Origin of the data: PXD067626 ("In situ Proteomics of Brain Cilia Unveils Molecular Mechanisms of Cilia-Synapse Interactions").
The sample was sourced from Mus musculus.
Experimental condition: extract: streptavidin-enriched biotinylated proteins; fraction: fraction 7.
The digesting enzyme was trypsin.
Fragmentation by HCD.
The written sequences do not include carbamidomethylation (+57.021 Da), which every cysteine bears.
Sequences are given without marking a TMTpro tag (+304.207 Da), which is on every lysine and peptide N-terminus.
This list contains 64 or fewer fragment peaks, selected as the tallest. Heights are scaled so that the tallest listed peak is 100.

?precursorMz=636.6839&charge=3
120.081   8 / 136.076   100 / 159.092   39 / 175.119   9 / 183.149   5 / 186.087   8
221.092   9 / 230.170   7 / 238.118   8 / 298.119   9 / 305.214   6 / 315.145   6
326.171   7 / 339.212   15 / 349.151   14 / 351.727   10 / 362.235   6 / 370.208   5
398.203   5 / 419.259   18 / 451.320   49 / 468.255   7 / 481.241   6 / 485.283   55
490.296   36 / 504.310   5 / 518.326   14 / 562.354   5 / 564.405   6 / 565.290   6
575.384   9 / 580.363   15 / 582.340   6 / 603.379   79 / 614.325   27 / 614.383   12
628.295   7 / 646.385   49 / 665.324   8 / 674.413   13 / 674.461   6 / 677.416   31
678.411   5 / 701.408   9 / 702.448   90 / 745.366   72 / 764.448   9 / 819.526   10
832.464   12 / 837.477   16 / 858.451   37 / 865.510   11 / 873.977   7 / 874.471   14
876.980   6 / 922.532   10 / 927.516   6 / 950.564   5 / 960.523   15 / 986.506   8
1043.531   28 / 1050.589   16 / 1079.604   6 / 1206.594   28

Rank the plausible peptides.
1. GQLVYGQLMEPVNR 99%

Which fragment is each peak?
136.076 is imm Y, 702.448 is b4, 603.379 is b3, 745.366 is y6, 485.283 is y4, 858.451 is y7, 490.296 is b2, 1043.531 is y9, 1206.594 is y10, 614.325 is y5, 1050.589 is b7, 349.151 is internal-YGQ, 865.510 is b5, 922.532 is b6, 221.092 is internal-YG, 575.384 is a3, 175.119 is y1, 186.087 is internal-GQ, 986.506 is y8, 468.255 is y4-NH3, 326.171 is internal-EPV, 362.235 is b1, 305.214 is whole tag